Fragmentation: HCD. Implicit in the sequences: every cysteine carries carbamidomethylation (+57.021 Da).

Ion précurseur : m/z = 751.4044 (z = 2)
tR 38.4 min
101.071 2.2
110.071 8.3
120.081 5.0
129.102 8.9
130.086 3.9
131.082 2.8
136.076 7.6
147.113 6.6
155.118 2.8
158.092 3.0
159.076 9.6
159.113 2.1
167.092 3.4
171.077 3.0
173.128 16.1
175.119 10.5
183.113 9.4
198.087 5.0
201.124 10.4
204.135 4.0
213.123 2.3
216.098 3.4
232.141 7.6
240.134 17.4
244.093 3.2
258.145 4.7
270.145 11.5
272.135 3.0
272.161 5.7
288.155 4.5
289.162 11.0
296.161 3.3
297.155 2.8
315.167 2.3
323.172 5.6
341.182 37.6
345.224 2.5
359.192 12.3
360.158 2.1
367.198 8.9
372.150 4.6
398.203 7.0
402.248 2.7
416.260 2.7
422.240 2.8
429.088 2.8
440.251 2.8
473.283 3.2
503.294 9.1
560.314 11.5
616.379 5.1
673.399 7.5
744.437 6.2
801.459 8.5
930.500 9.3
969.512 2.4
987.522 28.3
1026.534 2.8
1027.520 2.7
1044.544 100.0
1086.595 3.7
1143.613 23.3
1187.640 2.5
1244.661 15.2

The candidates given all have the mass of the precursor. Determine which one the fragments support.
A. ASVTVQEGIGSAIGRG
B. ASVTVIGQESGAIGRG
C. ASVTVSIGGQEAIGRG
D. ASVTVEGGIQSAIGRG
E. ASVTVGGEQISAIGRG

E (ASVTVGGEQISAIGRG). Count the b and y ions that match: 11 for A, 10 for B, 10 for C, 12 for D and 15 for E.

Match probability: 0.99
Matched peaks: 101.071 Imm-Q; 131.082 a2; 159.076 b2; 173.128 internal-VT-CO; 183.113 internal-VT-H2O; 201.124 internal-VT; 232.141 y2; 240.134 b3-H2O; 244.093 internal-GGE; 258.145 b3; 270.145 internal-SVT-H2O; 272.135 y3-NH3; 272.161 internal-ISA; 288.155 internal-SVT; 289.162 y3; 315.167 internal-TVGG; 341.182 b4-H2O; 359.192 b4; 372.150 internal-GGEQ; 402.248 y4; 440.251 b5-H2O; 473.283 y5; 560.314 y6; 673.399 y7; 801.459 y8; 930.500 y9; 969.512 y10-H2O; 987.522 y10; 1026.534 y11-H2O; 1027.520 y11-NH3; 1044.544 y11; 1143.613 y12; 1244.661 y13